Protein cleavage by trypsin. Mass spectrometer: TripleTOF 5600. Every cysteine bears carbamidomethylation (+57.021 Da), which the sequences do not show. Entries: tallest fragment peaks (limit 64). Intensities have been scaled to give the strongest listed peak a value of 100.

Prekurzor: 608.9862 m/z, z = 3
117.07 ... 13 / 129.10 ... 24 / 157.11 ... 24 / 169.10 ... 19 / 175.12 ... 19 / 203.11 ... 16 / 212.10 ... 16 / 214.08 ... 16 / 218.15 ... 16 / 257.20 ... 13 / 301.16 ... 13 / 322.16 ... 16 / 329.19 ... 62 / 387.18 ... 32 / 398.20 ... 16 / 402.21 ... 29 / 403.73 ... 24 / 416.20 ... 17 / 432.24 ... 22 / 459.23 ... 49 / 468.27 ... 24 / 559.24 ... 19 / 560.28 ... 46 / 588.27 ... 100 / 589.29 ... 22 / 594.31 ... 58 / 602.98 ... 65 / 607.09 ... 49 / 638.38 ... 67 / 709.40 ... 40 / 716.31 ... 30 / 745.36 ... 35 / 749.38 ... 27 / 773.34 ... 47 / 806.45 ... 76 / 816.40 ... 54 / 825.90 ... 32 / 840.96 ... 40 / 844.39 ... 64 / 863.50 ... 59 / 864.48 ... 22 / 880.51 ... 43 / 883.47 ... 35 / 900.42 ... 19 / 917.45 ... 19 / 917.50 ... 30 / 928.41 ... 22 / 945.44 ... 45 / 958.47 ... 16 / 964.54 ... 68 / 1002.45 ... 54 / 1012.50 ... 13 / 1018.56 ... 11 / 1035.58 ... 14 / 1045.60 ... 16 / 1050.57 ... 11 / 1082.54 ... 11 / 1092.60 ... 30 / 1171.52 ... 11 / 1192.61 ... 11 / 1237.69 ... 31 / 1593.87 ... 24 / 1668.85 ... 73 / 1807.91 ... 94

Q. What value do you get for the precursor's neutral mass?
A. 1823.937 Da. Working: subtract the proton mass 1.00728 from the m/z, then multiply by 3.

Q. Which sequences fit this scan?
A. RGSTGEQGATGPAGLRGPR (99%)

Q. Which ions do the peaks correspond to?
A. 157.11 [y1-H2O]; 169.10 [internal PA]; 175.12 [y1]; 301.16 [b3]; 329.19 [y3]; 387.18 [b8++]; 402.21 [b4]; 403.73 [y8-NH3++]; 432.24 [y9-NH3++]; 459.23 [b5]; 468.27 [y4-NH3]; 560.28 [a6]; 588.27 [b6]; 602.98 [parent-H2O+++]; 638.38 [y6-NH3]; 709.40 [y7-NH3]; 745.36 [a8]; 773.34 [b8]; 806.45 [y8-NH3]; 816.40 [a9]; 844.39 [b9]; 863.50 [y9-NH3]; 880.51 [y9]; 917.45 [a10]; 928.41 [b10-NH3]; 945.44 [b10]; 964.54 [y10-NH3]; 1002.45 [b11]; 1035.58 [y11-NH3]; 1092.60 [y12-NH3]; 1237.69 [y13]; 1668.85 [y18]

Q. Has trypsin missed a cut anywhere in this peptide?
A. 2, C-terminal to R1 and R16.